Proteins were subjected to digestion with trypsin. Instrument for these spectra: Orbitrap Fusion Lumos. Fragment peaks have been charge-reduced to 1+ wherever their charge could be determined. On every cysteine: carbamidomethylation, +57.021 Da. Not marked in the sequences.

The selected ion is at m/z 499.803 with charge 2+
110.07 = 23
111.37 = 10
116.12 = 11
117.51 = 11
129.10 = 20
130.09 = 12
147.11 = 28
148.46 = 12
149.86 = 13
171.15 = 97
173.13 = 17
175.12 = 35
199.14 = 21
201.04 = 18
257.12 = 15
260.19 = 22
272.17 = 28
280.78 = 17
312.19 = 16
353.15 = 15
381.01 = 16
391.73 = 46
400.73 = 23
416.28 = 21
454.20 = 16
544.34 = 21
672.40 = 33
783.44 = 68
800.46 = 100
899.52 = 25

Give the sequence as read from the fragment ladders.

The neutral mass is 997.591 Da for the 2+ precursor at m/z 499.803.

Stepping through the y ions from the C-terminus, beginning from water plus a proton (19.018):
y1 147.11: +128.09 = K
y2 260.19: +113.08 = L/I
y ion 416.28: +156.09 = tentatively R, or G + V, order unknown
y ion 544.34: +128.06 = Q
y ion 672.40: +128.06 = Q
y ion 800.46: +128.06 = Q
y ion 899.52: +99.06 = V
From the final y ion to the whole peptide (MH+): 99.08 = V

These singly charged ions give only part of the sequence: VVQQQ{156.09}LK. I and L are not distinguished.

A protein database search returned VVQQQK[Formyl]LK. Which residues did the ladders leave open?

- K[Formyl]: calculated 156.090, observed 156.09
Its calculated mass is 997.592 Da, and the precursor gives 997.591.

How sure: 0.90
Assignments: y1-H2O at 129.10 | y1-NH3 at 130.09 | y1 at 147.11 | a2 at 171.15 | b2 at 199.14 | int QQ at 257.12 | y2 at 260.19 | y6 2+ at 400.73 | y3 at 416.28 | y4 at 544.34 | y5 at 672.40 | y6-NH3 at 783.44 | y6 at 800.46 | y7 at 899.52